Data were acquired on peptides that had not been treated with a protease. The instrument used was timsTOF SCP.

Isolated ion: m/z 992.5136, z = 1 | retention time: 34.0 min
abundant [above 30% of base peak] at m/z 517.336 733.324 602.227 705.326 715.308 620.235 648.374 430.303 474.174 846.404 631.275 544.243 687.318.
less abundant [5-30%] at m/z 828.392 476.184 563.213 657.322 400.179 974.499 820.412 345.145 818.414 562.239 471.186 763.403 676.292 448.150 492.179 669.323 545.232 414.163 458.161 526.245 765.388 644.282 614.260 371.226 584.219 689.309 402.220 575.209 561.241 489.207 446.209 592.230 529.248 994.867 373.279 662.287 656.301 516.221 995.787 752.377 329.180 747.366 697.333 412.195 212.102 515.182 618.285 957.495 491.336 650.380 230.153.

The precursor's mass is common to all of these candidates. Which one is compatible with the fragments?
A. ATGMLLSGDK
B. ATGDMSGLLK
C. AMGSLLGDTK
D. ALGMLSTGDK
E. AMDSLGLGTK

Answer: B
Counting the matched b and y ions gives 3 for A, 11 for B, 1 for C, 1 for D and 1 for E.

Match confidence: 99%
Fragment matches:
- 345.15: b4
- 371.23: int SGLL
- 373.28: y3
- 430.30: y4
- 476.18: b5
- 517.34: y5
- 563.21: b6
- 602.23: b7-H2O
- 620.24: b7
- 648.37: y6
- 705.33: a8
- 715.31: b8-H2O
- 733.32: b8
- 763.40: y7
- 818.41: a9
- 828.39: b9-H2O
- 846.40: b9
- 974.50: precursor-H2O